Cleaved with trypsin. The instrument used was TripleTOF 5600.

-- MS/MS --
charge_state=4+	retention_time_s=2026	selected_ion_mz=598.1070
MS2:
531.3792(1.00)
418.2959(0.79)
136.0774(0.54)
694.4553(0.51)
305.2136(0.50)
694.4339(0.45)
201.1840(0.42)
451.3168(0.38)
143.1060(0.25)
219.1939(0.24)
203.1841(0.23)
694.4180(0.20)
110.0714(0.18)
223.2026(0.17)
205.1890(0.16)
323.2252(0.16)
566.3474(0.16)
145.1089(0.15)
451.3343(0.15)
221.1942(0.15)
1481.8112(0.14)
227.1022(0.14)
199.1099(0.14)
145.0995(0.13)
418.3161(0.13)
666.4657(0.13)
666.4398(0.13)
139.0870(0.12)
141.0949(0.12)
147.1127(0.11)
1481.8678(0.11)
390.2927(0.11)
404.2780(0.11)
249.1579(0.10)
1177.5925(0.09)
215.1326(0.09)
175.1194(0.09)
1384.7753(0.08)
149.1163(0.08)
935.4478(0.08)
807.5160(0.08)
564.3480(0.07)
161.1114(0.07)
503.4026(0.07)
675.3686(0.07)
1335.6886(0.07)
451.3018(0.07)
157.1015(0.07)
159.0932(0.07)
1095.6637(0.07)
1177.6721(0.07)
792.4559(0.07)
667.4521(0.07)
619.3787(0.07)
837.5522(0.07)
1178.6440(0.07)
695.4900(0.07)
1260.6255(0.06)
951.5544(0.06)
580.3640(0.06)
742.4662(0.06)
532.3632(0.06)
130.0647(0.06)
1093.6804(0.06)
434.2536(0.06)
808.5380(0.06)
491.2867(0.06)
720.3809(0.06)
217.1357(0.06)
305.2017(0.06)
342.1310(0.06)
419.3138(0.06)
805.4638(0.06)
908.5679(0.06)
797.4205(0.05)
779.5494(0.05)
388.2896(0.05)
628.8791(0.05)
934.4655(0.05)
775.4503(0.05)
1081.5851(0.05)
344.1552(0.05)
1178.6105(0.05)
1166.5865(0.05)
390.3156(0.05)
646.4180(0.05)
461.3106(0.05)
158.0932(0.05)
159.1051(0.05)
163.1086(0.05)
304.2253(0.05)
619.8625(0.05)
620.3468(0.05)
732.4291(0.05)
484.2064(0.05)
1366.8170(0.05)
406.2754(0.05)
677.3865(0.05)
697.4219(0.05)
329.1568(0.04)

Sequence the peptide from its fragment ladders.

The precursor sits at m/z 598.1070 with charge 4+, so the neutral mass is 2388.399 Da.

The y-ion series, read from the C-terminus, with a start of 19.018 (water plus a proton):
y1 451.3168: +432.2990 = K(+304.21)
y2 566.3474: +115.0306 = D
y(n) 1384.7753: +818.4279 = a gap, not read here
End of the y ladder to MH+: 1004.63 = a gap, not read here

b ladder from the N-terminus, baseline proton = 1.007:
b1 418.2959: +417.2886 = L/I with the terminal +304.21
b2 531.3792: +113.0833 = L/I
b3 694.4339: +163.0547 = Y
b4 807.5160: +113.0821 = L/I
b5 908.5679: +101.0519 = T

Given the precursor mass, the b ion at 908.5679 and the y ion at 1384.7753 break bonds that are 97.07 apart: P

So far the sequence reads (itraq8)-LLYLTP[818.4279]DK(itraq8), with masses in place of the unread parts. Each L may be isoleucine.

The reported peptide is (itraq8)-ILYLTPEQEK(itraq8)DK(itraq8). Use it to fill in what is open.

EQEK(itraq8) accounts for the 818.4279 gap (calc. 818.444).
The whole peptide comes to 2388.403 Da, against 2388.399 measured.

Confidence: 99%
Ion assignments: 531.38 (b2); 418.30 (b1); 136.08 (immonium Y); 305.21 (intact tag); 694.43 (b3); 451.32 (y1); 566.35 (y2); 666.44 (a3); 1481.87 (y7); 1384.78 (y6); 807.52 (b4); 564.35 (y4++); 619.38 (y5-H2O++); 491.29 (internal LYLT); 908.57 (b5); 619.86 (y5-NH3++); 620.35 (y10+++); 732.43 (y7-H2O++)